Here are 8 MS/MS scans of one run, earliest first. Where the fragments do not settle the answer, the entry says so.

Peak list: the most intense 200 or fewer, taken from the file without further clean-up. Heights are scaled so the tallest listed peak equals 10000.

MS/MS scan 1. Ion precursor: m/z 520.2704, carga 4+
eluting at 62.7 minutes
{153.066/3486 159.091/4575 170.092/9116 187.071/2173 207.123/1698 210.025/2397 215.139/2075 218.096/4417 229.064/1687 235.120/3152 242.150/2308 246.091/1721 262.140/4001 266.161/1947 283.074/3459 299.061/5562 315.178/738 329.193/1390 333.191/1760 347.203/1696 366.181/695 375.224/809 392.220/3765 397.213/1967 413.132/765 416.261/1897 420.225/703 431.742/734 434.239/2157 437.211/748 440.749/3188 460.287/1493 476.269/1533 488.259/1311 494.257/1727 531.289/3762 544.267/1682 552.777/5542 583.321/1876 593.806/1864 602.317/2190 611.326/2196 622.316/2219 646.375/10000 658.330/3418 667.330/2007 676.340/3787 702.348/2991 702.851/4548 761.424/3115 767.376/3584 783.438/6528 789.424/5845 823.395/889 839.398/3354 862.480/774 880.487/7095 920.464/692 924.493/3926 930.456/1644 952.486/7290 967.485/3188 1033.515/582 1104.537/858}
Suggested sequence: NMATRPYSIYPHGLTIDK picked at isotope +1
Confidence: 0.90
Modifications: none
Explained intensity: 28%
Organism: Salmo salar
Labelled peaks:
262.140 → y2
375.224 → y3
476.269 → y4
646.375 → y6
783.438 → y7
392.220 → y7(2+)
880.487 → y8
440.749 → y8(2+)
611.326 → y16(3+)
246.091 → b2
315.178 → y6-NH3(2+)
862.480 → y8-H2O
431.742 → y8-H2O(2+)
229.064 → b2-NH3
218.096 → a2
329.193 → ATR internal

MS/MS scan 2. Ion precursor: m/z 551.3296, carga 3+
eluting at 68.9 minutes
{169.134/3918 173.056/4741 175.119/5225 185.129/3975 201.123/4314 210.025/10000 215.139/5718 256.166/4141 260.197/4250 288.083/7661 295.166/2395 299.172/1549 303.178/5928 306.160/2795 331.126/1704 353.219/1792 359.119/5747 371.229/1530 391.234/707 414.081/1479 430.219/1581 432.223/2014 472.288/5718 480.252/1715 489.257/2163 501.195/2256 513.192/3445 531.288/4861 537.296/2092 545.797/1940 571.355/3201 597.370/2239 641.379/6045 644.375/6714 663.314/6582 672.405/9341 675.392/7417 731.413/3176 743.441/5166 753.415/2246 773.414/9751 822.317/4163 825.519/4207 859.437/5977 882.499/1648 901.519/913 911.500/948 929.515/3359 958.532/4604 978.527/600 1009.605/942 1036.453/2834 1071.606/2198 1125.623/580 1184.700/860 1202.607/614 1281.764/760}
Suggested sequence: KLEPLIK(cam)EIVEQR
Confidence: 0.75
Labelled peaks:
175.119 → y1
303.178 → y2
432.223 → y3
531.288 → y4
644.375 → y5
773.414 → y6
958.532 → y7
1071.606 → y8
1184.700 → y9
1281.764 → y10
641.379 → y10(2+)
371.229 → b3
353.219 → b3-H2O

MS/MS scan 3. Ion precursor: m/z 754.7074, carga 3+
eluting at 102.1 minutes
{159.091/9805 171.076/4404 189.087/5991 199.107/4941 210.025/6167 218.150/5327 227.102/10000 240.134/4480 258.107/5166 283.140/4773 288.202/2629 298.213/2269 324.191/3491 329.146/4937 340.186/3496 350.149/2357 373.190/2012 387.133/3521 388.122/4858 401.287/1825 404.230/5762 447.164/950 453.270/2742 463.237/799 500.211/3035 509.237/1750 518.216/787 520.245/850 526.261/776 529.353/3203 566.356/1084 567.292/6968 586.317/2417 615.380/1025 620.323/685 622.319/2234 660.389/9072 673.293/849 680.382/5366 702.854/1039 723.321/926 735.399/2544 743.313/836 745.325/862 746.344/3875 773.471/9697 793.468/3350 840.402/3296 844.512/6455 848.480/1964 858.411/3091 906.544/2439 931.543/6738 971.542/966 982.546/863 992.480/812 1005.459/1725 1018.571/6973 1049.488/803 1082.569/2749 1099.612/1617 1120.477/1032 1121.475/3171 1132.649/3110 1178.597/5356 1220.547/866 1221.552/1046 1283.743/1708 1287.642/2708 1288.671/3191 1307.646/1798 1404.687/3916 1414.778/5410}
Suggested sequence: QVLAQC(cam)GTPEC(cam)SSAIMQILR
Confidence: 0.99
Modifications: carbamidomethylation on C6 and carbamidomethylation on C11
Mass error: +1.6 ppm
Explained intensity: 31%
Specificity: one end was not made by the enzyme
Labelled peaks:
288.202 → y2
401.287 → y3
529.353 → y4
660.389 → y5
773.471 → y6
844.512 → y7
931.543 → y8
1018.571 → y9
1178.597 → y10
1307.646 → y11
1404.687 → y12
702.854 → y12(2+)
858.411 → b8
324.191 → b3-NH3
840.402 → b8-H2O
373.190 → IMQ internal
387.133 → PEC(cam) internal
447.164 → QC(cam)GT internal

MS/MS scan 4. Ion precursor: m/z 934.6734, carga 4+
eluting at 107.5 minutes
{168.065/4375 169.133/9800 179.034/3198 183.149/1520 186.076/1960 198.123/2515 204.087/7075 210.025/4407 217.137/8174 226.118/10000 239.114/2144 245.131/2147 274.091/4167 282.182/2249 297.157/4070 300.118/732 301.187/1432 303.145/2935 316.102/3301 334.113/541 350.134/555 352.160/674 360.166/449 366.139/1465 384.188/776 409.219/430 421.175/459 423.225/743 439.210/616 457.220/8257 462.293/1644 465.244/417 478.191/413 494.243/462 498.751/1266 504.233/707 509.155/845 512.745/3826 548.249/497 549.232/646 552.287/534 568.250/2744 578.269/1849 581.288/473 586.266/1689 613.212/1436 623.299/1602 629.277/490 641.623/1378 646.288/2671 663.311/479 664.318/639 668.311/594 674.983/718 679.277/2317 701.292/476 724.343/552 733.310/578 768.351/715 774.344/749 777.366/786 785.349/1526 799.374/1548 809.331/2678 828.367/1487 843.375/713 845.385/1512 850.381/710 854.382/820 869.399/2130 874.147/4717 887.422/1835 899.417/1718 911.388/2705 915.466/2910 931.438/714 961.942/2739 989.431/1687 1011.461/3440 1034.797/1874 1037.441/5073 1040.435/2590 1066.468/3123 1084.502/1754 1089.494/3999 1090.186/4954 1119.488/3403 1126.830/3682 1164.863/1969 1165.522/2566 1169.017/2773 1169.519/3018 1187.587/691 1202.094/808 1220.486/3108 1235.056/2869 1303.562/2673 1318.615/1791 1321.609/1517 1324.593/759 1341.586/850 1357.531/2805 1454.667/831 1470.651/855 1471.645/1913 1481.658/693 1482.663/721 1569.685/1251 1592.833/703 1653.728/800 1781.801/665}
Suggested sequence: IMPQASFDQLHMVSETVHDVLHAC(cam)C(cam)KDEPGHF
Confidence: 0.90
Modifications: carbamidomethylation on C24 and carbamidomethylation on C25
Mass error: -2.5 ppm
Explained intensity: 32%
Organism: Salmo salar
Specificity: one end was not made by the enzyme
Labelled peaks:
303.145 → y2
360.166 → y3
457.220 → y4
586.266 → y5
701.292 → y6
989.431 → y8
1220.486 → y10
1357.531 → y11
679.277 → y11(2+)
1470.651 → y12
1569.685 → y13
785.349 → y13(2+)
911.388 → y15(2+)
1011.461 → y17(2+)
1119.488 → y19(2+)
1169.017 → y20(2+)
1089.494 → y28(3+)
245.131 → b2
439.210 → y4-H2O
568.250 → y5-H2O
899.417 → b16-H2O(2+)
217.137 → a2
297.157 → PQA internal
350.134 → SFD internal
352.160 → VHD internal
384.188 → PQAS internal
421.175 → ASFD internal
465.244 → HDVL internal
478.191 → SFDQ internal
646.288 → PQASFD internal
1169.519 → y20(2+) 13C

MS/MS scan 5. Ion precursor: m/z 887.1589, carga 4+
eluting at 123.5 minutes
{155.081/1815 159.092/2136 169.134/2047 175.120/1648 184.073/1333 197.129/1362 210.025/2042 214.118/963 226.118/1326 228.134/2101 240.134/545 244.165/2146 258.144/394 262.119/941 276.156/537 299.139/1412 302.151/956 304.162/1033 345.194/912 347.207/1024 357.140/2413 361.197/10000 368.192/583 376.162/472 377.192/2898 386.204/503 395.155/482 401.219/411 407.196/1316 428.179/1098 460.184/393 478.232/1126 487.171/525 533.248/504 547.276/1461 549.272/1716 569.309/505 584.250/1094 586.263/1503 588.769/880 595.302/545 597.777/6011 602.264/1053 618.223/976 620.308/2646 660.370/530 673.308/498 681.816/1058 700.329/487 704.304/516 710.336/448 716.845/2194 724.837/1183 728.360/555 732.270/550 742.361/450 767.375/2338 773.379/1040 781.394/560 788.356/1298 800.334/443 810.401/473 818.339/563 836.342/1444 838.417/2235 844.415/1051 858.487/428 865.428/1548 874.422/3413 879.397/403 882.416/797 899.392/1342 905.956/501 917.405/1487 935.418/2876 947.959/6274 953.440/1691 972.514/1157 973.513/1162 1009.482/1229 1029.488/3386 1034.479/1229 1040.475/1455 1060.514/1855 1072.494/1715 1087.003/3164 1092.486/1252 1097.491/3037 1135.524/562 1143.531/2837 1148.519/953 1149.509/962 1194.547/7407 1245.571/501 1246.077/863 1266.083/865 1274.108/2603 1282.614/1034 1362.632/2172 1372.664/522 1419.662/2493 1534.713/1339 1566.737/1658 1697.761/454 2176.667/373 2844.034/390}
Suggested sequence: TTGC(cam)SLSEVVNM(ox)DAEGNPVFGPAPGSDAFAAAMEK picked at isotope +2
Confidence: 0.70
Not ruled out: TTGC(cam)SLSEVVN(deam)M(ox)DAEGNPVFGPAPGSDAFAAAMEK picked at isotope +1, 0.10; TTGC(cam)SLSEVVNM(ox)DAEGN(deam)PVFGPAPGSDAFAAAMEK picked at isotope +1, 0.05
Either deamidation, or the instrument picked a heavier isotope.
Labelled peaks for the leading candidate:
276.156 → y2
407.196 → y3
478.232 → y4
549.272 → y5
620.308 → y6
767.375 → y7
838.417 → y8
953.440 → y9
1040.475 → y10
1097.491 → y11
1194.547 → y12
597.777 → y12(2+)
1362.632 → y14
681.816 → y14(2+)
1419.662 → y15
710.336 → y15(2+)
1566.737 → y16
836.342 → b8
935.418 → b9
1034.479 → b10
1148.519 → b11
258.144 → y2-H2O
588.769 → y12-H2O(2+)
673.308 → y14-NH3(2+)
602.264 → b6-H2O
818.339 → b8-H2O
917.405 → b9-H2O
214.118 → AAA internal
226.118 → GPA internal
302.151 → FGP internal
357.140 → PGSD internal
368.192 → GNPV internal
401.219 → PVFG internal
428.179 → PGSDA internal
569.309 → PVFGPA internal

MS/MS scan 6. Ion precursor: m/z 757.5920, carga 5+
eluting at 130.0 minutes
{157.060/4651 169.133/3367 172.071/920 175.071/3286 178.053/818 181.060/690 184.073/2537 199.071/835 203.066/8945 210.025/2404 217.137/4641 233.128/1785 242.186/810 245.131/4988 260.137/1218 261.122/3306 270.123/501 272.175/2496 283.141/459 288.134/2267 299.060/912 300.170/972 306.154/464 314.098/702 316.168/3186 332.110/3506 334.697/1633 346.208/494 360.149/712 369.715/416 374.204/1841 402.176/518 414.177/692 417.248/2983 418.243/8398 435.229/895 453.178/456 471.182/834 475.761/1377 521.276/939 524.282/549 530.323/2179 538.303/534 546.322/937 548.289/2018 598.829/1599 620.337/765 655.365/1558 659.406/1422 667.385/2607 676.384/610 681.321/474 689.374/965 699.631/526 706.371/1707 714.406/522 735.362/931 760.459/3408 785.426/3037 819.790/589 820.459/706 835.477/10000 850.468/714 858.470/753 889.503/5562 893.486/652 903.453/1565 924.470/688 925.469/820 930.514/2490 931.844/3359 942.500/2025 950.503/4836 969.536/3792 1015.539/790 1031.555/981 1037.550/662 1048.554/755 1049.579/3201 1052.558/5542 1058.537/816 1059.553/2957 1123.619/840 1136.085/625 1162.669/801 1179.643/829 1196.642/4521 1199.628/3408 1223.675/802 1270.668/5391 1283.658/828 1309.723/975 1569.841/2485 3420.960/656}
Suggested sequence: SDESGNTWLTSFVLKSFGGAKPYIFVDPAHIAQAK picked at isotope +2
Confidence: 0.95
Not ruled out: SDESGN(deam)TWLTSFVLKSFGGAKPYIFVDPAHIAQAK picked at isotope +1, 0.05
Either deamidation, or the instrument picked a heavier isotope.
Modifications: none
Explained intensity: 41%
Labelled peaks for the leading candidate:
346.208 → y3
417.248 → y4
530.323 → y5
667.385 → y6
369.715 → y7(2+)
835.477 → y8
418.243 → y8(2+)
950.503 → y9
475.761 → y9(2+)
1049.579 → y10
1196.642 → y11
598.829 → y11(2+)
1309.723 → y12
655.365 → y12(2+)
1569.841 → y14
785.426 → y14(2+)
1015.539 → y19(2+)
706.371 → y20(3+)
1179.643 → y22(2+)
819.790 → y23(3+)
203.066 → b2
332.110 → b3
1031.555 → y10-H2O
314.098 → b3-H2O
175.071 → a2
306.154 → PAH internal
360.149 → SGNT internal
374.204 → PYI internal
402.176 → NTW internal
521.276 → PYIF internal

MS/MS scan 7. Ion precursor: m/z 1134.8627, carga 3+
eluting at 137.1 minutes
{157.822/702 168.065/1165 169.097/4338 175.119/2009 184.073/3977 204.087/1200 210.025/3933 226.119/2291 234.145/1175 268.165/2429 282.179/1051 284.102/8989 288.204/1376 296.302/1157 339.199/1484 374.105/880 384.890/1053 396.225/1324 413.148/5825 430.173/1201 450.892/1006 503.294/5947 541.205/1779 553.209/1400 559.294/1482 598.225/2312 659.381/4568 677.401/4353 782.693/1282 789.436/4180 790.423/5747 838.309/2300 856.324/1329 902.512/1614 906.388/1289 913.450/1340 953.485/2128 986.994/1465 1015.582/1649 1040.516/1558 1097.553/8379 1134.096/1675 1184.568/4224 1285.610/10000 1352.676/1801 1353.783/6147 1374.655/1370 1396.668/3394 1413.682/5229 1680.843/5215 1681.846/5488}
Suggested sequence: WNEQGGN(-nh3)SLTDFVQYPAVQTSGSYMGVSQLR
Confidence: 0.35
Not ruled out: WNEQ(-nh3)GGNSLTDFVQYPAVQTSGSYMGVSQLR, 0.25; WN(-nh3)EQGGNSLTDFVQYPAVQTSGSYMGVSQLR, 0.05
Same sequence; the site is what is uncertain.
Labelled peaks for the leading candidate:
175.119 → y1
288.204 → y2
503.294 → y4
659.381 → y6
790.423 → y7
953.485 → y8
1040.516 → y9
1097.553 → y10
1184.568 → y11
1285.610 → y12
1413.682 → y13
1680.843 → y16
430.173 → b3
856.324 → b8
1396.668 → y13-NH3
913.450 → y17-H2O(2+)
284.102 → b2-NH3
413.148 → b3-NH3
541.205 → b4-NH3
598.225 → b5-NH3
838.309 → b8-H2O
169.097 → PA internal
268.165 → PAV internal
396.225 → PAVQ internal
1681.846 → y16 13C

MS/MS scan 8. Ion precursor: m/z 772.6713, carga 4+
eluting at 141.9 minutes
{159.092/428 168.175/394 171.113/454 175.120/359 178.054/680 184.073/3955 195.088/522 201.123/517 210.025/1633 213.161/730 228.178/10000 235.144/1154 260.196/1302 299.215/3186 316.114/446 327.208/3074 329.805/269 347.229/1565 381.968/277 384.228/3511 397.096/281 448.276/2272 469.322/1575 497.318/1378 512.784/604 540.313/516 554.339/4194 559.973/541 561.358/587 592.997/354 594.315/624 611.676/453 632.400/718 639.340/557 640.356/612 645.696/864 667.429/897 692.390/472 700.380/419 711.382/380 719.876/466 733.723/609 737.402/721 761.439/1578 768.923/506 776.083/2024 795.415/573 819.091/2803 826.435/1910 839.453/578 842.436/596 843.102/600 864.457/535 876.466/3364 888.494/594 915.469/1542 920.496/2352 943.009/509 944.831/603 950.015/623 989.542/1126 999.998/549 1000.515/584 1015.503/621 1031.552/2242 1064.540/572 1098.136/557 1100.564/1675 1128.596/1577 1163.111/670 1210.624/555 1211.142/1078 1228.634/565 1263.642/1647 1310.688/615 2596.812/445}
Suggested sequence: KEEGVPQFLIVVSGGRSTDDISRPATSLK picked at isotope +1
Confidence: 0.60
Labelled peaks:
260.196 → y2
347.229 → y3
448.276 → y4
915.469 → b8
943.009 → b18(2+)
1000.515 → b19(2+)

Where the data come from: Source species: Salmo salar. Experimental condition: material: blood plasma. Digest: trypsin. Instrument used: Q Exactive.